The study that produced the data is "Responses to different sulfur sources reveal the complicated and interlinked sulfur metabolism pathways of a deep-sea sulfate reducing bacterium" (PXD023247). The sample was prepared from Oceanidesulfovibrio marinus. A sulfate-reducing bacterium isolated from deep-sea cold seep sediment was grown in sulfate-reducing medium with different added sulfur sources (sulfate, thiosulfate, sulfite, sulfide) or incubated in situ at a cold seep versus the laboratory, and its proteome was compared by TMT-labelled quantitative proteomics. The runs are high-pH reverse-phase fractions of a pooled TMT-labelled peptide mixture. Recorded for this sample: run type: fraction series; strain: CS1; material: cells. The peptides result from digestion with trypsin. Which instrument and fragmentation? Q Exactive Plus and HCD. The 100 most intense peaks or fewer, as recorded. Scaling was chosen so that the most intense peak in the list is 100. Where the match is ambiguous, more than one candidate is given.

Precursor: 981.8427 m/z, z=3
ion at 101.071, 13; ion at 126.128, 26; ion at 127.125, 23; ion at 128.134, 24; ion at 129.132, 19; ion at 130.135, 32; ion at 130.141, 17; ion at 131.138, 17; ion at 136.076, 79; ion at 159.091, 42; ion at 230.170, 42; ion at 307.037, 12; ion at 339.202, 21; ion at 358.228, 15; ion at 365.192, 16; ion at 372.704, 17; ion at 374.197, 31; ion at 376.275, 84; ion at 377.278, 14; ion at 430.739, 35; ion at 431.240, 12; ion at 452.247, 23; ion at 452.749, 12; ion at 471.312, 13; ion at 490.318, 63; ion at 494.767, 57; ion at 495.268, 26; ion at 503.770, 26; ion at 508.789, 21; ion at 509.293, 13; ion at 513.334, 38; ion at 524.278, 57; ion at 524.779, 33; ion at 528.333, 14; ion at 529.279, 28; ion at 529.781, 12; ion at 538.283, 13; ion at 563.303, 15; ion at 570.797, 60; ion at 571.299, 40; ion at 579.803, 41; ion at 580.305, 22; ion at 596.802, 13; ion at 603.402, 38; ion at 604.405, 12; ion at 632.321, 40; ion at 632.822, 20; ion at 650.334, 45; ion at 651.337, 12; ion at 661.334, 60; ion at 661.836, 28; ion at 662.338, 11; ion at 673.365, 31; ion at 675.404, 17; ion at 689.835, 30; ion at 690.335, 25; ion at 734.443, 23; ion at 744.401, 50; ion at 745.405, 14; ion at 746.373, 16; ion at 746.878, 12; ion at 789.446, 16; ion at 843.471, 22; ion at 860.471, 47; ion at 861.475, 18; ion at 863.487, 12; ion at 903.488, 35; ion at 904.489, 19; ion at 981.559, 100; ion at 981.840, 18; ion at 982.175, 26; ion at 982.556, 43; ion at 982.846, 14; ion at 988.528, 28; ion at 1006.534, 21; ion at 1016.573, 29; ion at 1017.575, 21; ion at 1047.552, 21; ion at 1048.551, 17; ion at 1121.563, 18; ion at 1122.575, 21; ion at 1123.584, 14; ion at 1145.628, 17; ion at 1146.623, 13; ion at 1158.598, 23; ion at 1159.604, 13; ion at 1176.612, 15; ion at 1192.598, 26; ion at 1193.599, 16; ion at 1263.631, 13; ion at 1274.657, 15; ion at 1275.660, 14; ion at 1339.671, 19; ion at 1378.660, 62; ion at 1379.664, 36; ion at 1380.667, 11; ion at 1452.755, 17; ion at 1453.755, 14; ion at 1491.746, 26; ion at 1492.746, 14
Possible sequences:
1. [TMT6plex]-FGESPIQSTYLIN[Deamidated]AADYVAC[Carbamidomethyl]HK[TMT6plex] - 98%
Molecular formula: C127[13C]8H205N29[15N]2O40S
Calculated mass: 2942.4890 Da
Precursor error: +5.9 ppm
Backbone bonds with an ion: 17 of 21
From protein: Pyruvate:ferredoxin oxidoreductase (nifJ, A0ABX6NC80)
Position in protein: 468-489
Identified fragments:
Imm-Q: 101.071
tag reporter: 126.128
tag reporter: 127.125
tag reporter: 128.134
tag reporter: 129.132
tag reporter: 130.135
tag reporter: 130.141
tag reporter: 131.138
Imm-Y: 136.076
cleaved tag: 230.170
internal PIQ: 339.202
y4²⁺: 372.704
y1: 376.275
y1 isotope: 377.278
y6²⁺: 503.770
y2: 513.334
b3: 563.303
y8²⁺: 596.802
y9²⁺: 632.321
y9²⁺ isotope: 632.822
b4: 650.334
b4 isotope: 651.337
y3: 673.365
y10²⁺: 689.835
y10²⁺ isotope: 690.335
y4: 744.401
y4 isotope: 745.405
y11²⁺: 746.373
y11²⁺ isotope: 746.878
y5: 843.471
b6: 860.471
b6 isotope: 861.475
prec³⁺: 981.840
prec³⁺ isotope: 982.175
b7: 988.528
y6: 1006.534
y7: 1121.563
y7 isotope: 1122.575
y7 2nd isotope: 1123.584
b9-H2O: 1158.598
b9-H2O isotope: 1159.604
b9: 1176.612
y8: 1192.598
y8 isotope: 1193.599
y9: 1263.631
b10: 1339.671
y10: 1378.660
y10 isotope: 1379.664
y10 2nd isotope: 1380.667
b11: 1452.755
b11 isotope: 1453.755
y11: 1491.746
y11 isotope: 1492.746